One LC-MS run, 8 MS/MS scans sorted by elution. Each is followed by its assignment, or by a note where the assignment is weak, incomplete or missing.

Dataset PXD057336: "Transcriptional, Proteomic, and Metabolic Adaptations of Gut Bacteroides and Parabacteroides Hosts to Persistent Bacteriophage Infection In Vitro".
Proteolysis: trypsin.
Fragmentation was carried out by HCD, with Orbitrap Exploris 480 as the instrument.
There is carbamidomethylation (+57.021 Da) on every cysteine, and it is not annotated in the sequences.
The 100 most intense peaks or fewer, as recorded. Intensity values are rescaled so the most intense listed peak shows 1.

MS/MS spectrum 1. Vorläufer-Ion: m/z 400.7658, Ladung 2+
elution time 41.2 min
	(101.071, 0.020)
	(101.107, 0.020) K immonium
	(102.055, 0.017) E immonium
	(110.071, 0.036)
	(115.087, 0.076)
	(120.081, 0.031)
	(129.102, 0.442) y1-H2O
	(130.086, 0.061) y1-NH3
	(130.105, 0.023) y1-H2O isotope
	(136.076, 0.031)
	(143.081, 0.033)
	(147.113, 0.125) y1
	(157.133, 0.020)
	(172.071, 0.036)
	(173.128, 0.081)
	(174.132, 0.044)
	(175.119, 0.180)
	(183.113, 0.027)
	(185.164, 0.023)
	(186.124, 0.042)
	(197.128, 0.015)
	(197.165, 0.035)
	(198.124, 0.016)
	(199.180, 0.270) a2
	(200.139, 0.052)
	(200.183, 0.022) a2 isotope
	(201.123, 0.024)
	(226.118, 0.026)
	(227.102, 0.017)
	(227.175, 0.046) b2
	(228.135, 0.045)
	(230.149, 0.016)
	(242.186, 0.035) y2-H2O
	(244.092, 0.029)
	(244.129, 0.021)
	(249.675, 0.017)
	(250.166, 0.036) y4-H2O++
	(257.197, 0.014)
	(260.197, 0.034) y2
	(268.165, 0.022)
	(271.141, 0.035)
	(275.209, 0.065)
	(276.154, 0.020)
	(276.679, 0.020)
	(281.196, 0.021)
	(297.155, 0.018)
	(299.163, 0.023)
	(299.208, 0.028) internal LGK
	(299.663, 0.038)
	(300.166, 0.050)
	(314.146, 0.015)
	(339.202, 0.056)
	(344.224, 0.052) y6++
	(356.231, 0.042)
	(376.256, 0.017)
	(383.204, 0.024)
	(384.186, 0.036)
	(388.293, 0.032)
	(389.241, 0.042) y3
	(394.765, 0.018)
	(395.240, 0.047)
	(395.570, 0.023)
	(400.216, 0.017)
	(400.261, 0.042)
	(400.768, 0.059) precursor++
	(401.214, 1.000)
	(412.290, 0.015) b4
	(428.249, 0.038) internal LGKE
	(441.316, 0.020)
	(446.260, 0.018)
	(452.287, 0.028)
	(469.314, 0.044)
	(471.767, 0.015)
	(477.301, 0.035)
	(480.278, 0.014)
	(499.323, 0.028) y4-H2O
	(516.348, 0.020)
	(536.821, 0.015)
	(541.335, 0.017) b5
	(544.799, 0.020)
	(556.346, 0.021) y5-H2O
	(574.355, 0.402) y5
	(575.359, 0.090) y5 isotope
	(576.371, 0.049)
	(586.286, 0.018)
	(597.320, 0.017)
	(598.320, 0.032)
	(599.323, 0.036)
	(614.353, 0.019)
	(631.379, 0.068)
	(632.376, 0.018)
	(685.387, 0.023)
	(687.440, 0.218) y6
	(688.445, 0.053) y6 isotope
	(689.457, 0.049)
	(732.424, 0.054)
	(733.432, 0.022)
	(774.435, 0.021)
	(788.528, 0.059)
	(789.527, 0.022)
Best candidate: LLGKEIK [toss-up, 45%] or ILGKELK [toss-up, 45%]
I/L variants: identical fragment masses.

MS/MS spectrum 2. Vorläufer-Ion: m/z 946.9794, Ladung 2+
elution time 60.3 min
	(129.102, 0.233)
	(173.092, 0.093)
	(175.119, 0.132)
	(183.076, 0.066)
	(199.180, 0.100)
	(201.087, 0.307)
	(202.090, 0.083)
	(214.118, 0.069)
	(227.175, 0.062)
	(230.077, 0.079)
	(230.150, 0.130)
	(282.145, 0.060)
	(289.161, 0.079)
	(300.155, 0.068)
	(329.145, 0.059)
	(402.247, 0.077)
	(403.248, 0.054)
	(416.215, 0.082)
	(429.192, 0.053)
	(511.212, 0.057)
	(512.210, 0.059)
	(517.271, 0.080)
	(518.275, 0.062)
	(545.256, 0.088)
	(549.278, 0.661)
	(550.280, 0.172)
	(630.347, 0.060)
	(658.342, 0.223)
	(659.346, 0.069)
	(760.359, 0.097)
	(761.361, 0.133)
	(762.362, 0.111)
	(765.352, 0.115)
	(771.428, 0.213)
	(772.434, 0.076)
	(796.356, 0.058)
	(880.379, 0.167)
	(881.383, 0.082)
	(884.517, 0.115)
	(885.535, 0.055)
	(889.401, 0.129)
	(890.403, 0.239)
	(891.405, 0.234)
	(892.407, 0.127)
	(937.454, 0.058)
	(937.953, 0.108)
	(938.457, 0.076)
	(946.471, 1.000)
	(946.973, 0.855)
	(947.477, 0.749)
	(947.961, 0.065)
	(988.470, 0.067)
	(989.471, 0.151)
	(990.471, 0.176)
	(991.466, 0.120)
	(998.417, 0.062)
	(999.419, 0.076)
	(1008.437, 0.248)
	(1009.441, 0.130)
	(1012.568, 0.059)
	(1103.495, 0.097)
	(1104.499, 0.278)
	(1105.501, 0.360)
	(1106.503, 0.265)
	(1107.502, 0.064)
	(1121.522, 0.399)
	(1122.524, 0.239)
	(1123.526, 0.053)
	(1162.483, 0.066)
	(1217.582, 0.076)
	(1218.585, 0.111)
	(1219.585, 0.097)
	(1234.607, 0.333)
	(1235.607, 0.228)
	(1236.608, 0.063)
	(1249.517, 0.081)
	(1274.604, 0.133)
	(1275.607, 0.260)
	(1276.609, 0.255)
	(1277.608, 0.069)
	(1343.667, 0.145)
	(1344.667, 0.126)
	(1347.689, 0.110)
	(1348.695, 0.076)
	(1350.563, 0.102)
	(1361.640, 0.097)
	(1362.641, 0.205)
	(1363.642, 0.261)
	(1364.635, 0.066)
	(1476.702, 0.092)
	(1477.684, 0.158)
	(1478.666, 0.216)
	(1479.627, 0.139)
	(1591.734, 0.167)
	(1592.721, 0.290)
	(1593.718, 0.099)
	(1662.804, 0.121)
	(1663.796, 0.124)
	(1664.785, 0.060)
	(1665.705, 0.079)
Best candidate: unassigned
Some peaks fit a peptide that may have been co-isolated: TKADEIILQDTDPNYR, charge 2, m/z 946.47; its peaks: y1 175.12, b2 230.15, b4 416.22, b5 545.26, y4 549.28, b6 658.34, y6 765.35, b7 771.43, y7 880.38, y8 1008.44, b9 1012.57, y9 1121.52, y10 1234.61, b12 1343.67, y11 1347.69, y14 1662.80

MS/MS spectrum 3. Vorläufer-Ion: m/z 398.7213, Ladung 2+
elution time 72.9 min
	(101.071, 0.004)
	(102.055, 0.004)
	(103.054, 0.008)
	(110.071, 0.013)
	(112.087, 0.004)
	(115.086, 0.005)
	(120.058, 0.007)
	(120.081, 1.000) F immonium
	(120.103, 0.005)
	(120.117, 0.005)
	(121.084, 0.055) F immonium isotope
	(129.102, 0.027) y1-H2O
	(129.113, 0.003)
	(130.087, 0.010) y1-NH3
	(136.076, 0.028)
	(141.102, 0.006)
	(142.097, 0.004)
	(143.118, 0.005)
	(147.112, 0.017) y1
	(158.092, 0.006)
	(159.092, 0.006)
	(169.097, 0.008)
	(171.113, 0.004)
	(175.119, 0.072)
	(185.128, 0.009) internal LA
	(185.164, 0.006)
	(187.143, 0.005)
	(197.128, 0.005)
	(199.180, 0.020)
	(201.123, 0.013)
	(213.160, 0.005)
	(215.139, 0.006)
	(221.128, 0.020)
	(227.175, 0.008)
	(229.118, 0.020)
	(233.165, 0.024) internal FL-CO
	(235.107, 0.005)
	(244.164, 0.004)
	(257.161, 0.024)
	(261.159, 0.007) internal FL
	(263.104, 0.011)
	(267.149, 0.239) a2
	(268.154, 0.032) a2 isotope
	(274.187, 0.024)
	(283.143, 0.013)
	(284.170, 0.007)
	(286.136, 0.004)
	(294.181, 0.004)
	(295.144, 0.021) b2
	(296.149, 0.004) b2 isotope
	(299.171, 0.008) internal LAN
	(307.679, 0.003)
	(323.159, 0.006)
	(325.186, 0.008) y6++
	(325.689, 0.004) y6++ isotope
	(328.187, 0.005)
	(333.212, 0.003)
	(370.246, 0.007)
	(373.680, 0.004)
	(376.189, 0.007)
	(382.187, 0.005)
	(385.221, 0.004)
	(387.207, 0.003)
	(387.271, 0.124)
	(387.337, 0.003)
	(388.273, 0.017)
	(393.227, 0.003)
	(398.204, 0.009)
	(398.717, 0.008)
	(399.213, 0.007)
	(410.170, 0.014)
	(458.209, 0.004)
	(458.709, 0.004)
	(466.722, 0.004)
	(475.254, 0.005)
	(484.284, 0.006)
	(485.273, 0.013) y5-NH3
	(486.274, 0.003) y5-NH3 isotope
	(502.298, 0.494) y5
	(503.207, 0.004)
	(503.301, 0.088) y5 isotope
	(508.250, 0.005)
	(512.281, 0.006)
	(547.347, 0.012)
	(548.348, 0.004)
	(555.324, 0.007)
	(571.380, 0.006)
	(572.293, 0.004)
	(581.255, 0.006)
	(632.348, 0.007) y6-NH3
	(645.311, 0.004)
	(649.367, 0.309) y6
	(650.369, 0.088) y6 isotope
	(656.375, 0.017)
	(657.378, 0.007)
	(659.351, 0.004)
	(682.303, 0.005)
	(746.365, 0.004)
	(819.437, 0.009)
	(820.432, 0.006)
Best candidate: FFLANGK [long shot, 35%]

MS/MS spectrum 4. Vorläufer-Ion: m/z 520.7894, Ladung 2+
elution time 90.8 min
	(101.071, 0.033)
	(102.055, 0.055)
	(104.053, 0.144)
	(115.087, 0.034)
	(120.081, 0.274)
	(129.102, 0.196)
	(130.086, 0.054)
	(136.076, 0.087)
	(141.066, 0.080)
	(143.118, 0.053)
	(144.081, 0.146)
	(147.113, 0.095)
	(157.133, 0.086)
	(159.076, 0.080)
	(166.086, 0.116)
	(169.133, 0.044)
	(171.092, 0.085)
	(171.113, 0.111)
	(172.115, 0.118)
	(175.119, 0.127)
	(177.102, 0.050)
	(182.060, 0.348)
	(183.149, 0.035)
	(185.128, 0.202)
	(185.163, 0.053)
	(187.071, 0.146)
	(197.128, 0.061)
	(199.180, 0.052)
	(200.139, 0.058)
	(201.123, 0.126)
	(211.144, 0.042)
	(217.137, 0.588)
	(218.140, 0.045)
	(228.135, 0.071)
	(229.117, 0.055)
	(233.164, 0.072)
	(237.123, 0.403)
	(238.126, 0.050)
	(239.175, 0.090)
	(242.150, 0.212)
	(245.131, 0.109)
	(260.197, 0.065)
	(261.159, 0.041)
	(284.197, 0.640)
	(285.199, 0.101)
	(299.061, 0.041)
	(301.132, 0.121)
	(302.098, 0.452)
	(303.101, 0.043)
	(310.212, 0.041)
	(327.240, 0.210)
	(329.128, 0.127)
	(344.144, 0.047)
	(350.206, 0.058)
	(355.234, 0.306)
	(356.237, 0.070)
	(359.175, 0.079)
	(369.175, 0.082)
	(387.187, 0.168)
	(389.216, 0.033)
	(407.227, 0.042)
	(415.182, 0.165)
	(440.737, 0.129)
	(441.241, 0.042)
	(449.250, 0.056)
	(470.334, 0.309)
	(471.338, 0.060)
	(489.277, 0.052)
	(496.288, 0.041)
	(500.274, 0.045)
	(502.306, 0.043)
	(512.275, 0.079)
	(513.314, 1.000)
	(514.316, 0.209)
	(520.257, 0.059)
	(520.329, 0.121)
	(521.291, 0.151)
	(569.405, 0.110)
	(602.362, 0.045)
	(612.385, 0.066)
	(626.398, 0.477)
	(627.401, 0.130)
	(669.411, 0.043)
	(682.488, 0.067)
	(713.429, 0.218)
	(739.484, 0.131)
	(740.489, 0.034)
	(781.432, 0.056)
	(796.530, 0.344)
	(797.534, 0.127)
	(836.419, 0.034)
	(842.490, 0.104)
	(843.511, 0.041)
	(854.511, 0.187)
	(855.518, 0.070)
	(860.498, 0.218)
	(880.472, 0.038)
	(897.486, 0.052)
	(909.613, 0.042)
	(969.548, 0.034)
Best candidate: unidentified
Some peaks fit a peptide that may have been co-isolated: MINIVPILK, charge 2, m/z 520.83; its peaks: y1 147.11, b2 245.13, y2 260.20, b3 359.18, y4 470.33, y5 569.41, y6 682.49, y7 796.53, y8 909.61

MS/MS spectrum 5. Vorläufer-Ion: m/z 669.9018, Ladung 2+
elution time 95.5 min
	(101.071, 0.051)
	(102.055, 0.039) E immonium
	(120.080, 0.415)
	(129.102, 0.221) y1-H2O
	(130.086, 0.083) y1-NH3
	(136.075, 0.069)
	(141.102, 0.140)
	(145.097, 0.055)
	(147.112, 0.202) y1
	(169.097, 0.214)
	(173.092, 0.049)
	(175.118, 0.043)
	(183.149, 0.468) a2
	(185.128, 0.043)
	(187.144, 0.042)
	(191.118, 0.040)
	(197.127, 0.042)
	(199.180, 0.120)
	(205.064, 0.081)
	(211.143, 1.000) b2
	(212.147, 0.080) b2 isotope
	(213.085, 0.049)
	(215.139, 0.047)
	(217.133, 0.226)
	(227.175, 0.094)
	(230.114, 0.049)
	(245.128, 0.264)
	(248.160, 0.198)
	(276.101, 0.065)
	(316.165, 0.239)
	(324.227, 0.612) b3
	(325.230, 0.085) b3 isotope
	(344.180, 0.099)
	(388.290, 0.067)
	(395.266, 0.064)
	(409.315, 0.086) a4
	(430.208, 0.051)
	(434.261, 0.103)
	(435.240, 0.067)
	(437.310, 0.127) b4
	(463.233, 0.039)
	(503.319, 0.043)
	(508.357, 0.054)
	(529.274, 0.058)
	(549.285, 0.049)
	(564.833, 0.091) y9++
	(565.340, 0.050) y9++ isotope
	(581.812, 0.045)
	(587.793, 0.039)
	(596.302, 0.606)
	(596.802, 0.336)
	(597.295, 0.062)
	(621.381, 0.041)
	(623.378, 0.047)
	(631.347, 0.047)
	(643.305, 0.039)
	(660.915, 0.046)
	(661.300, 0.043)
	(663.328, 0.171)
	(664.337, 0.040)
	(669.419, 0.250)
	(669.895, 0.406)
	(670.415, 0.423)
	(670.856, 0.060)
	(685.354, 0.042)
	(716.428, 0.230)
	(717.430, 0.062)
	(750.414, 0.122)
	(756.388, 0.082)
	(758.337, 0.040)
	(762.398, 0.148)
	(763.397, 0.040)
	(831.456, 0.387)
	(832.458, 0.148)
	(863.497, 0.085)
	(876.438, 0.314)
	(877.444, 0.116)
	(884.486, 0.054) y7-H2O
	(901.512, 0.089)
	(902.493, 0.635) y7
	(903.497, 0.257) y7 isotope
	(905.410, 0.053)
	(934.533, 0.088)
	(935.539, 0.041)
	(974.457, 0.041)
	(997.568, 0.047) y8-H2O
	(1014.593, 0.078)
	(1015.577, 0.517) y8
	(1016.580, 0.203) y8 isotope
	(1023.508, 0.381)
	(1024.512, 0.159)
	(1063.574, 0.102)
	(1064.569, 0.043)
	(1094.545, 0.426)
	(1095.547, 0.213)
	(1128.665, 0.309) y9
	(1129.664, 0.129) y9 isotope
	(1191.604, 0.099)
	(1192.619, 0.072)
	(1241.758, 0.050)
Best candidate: IPILEEDLLRK [toss-up, 40%]
Probable second peptide in the scan: M[+15.9949]GAEAIYDLLAR, charge 2, m/z 669.84; its peaks: y1 175.12, b2 205.06, b3 276.10, y6 750.41, y7 863.50, y8 934.53, y9 1063.57

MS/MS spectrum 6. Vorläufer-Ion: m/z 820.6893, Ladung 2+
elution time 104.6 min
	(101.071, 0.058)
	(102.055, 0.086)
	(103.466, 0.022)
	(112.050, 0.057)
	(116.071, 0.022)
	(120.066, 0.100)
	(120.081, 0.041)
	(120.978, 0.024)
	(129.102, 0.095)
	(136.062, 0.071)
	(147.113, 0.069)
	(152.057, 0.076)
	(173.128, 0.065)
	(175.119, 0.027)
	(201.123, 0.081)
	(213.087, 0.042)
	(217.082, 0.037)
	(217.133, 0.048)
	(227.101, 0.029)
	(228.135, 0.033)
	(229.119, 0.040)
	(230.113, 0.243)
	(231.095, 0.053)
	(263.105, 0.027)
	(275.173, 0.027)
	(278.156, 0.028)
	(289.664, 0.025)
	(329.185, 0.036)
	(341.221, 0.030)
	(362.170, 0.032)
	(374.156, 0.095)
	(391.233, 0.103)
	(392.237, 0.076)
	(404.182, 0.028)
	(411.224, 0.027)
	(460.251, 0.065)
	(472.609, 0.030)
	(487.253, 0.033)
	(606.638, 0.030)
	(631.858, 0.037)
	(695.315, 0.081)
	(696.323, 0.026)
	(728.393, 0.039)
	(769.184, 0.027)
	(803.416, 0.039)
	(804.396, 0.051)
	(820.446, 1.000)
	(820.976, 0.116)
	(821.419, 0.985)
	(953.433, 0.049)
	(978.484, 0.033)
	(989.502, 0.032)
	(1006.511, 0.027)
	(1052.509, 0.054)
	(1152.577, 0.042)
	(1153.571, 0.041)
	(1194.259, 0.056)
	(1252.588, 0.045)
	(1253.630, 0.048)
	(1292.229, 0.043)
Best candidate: unidentified

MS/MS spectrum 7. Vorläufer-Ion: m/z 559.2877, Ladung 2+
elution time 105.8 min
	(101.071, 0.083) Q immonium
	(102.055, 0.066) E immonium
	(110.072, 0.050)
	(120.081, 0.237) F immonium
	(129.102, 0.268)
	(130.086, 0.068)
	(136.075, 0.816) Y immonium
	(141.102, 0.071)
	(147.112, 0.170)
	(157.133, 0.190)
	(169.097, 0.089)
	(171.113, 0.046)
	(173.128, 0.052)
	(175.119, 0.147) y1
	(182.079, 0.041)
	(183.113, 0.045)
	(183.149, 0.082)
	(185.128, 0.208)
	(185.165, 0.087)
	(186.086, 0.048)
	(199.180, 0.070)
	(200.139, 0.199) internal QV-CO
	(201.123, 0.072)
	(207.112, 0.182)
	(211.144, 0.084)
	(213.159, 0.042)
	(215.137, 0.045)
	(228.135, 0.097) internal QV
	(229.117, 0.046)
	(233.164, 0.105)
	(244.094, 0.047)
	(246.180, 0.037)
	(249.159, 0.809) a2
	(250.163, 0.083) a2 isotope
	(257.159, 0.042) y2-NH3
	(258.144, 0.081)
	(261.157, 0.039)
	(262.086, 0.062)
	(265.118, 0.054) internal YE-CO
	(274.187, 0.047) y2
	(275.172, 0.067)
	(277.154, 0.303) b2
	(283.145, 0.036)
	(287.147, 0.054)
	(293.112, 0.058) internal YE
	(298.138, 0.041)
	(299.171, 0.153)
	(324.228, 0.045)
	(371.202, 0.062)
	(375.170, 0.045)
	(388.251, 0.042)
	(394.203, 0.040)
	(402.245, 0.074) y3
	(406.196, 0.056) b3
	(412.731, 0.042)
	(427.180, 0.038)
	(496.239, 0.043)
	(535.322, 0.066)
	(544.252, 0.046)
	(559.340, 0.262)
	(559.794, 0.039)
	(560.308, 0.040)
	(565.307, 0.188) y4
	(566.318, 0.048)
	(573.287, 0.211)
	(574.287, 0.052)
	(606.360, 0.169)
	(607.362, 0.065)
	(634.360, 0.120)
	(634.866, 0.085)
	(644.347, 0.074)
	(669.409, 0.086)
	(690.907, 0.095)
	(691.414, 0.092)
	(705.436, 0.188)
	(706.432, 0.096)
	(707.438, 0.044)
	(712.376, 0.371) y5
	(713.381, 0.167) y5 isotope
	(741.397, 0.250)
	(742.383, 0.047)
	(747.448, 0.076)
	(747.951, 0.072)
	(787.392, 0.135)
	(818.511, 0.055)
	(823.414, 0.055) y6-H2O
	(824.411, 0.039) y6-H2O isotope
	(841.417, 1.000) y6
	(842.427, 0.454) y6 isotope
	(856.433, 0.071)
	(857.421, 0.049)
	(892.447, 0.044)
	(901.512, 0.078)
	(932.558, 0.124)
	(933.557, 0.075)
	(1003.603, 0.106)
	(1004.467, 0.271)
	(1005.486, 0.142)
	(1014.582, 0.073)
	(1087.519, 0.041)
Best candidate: LYEFYQVR [near certain, 98%]
Probable second peptide in the scan: IANLVAFLQK, charge 2, m/z 558.84; its peaks: y1 147.11, b2 185.13, y2 275.17, b3 299.17, y4 535.32, y5 606.36, y7 818.51, y8 932.56

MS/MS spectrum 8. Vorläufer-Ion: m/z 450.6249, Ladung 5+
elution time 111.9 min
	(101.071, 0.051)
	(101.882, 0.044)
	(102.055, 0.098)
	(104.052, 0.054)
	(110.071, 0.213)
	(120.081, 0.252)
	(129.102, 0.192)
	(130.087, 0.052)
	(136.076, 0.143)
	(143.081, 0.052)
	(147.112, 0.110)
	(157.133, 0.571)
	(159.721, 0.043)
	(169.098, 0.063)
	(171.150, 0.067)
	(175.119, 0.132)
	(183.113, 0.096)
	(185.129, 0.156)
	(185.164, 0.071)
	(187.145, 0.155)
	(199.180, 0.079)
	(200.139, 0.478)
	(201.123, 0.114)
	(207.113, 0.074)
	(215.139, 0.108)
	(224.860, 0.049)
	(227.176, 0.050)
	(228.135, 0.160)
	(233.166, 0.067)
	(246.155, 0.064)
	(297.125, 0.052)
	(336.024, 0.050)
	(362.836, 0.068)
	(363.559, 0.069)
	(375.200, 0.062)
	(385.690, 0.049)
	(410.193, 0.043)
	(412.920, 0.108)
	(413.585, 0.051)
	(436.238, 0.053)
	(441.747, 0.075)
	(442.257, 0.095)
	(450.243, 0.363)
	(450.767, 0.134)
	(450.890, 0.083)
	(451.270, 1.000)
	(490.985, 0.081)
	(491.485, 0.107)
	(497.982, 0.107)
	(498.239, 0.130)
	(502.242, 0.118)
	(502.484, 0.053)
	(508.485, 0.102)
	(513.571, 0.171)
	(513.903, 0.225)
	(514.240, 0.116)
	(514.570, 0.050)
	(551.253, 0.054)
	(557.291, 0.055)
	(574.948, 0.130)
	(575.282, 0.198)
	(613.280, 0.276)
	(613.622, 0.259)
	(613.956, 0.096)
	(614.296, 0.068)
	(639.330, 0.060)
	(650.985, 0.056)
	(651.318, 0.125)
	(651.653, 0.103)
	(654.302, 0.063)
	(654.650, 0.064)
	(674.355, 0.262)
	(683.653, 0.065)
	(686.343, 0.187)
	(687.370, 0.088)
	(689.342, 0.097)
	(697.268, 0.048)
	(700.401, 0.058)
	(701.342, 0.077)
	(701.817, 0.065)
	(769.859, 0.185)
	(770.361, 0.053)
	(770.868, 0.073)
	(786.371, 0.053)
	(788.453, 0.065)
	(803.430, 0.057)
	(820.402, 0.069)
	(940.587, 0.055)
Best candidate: unknown